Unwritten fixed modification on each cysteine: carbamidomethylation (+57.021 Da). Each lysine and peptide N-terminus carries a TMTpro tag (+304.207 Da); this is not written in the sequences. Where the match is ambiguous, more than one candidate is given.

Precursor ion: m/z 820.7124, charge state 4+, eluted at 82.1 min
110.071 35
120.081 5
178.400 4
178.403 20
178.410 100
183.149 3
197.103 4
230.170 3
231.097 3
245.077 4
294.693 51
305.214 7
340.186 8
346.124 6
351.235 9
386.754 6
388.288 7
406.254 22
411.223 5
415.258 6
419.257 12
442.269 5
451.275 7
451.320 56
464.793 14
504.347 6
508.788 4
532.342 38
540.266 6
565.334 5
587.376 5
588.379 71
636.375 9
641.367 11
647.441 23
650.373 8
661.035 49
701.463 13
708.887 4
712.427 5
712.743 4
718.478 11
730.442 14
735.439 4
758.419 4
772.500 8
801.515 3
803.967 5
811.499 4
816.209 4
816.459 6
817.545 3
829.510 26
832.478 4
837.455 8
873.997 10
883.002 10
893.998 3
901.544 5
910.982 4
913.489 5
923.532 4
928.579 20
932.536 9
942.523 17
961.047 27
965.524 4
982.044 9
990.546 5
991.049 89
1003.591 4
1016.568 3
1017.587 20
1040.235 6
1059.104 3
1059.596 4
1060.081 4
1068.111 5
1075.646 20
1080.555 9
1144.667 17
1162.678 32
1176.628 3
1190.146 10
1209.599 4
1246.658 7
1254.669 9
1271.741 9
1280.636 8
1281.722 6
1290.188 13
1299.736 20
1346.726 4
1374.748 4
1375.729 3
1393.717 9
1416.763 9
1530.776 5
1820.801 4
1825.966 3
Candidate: NIPTVVFSHPPIGTVGLTEDEAIHK
How sure: almost certain
Lower-ranked matches: none close
PTMs: only the fixed ones | Chemical formula: C137[13C]14H241N33[15N]4O43 | Share of listed intensity explained: 72% | Bond coverage: 23 of 24 | Protein: Glutathione reductase, mitochondrial (GSR, P00390) | Protein positions: 410-434 | Cleavage: one end was not made by the enzyme | Order taken from the database: P3-T4
Fragment annotation: imm. H 110.071, imm. F 120.081, internal TE 231.097, internal ED 245.077, y2^2+ 294.693, intact tag 305.214, internal TED 346.124, y3^2+ 351.235, y4^2+ 386.754, b1 419.257, y5-18^2+ 442.269, y5^2+ 451.275, y1 451.320, a2 504.347, y6^2+ 508.788, b2 532.342, internal PPIGTV 565.334, y2 588.379, b9-18^2+ 641.367, b9^2+ 650.373, y16^3+ 661.035, y3 701.463, y10^2+ 708.887, b4-18 712.427, b4 730.442, y11^2+ 758.419, y4 772.500, a5 801.515, b12^2+ 803.967, b5-18 811.499, precursor-18^4+ 816.209, precursor-17^4+ 816.459, b5 829.510, b13^2+ 832.478, y13^2+ 837.455, b14-18^2+ 873.997, b14^2+ 883.002, y14^2+ 893.998, y5 901.544, b15-18^2+ 923.532, b6 928.579, b15^2+ 932.536, y15^2+ 942.523, b16^2+ 961.047, y16-18^2+ 982.044, y16^2+ 991.049, y6 1016.568, b17^2+ 1017.587, b18-18^2+ 1059.104, b18^2+ 1068.111, b7 1075.646, b8-18 1144.667, b8 1162.678, y19^2+ 1176.628, b20^2+ 1190.146, y8 1246.658, b21^2+ 1254.669, a9 1271.741, b9-18 1281.722, b22^2+ 1290.188, b9 1299.736, b23^2+ 1346.726, y23^2+ 1374.748, y10 1416.763

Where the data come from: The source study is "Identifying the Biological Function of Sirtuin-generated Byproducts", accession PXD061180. The biological source of the sample is Homo sapiens. Sample details: strain: HCT116; material: cell lysate; extract: soluble fraction after 48-58 °C heat gradient; multiplexed treatments: water control, O-acetyl-ADP-ribose, ADP-ribose, nicotinamide, NAD, AMP (1 mM each). Protease used: trypsin. For these measurements the instrument was Orbitrap Fusion Lumos and fragmentation was done by HCD.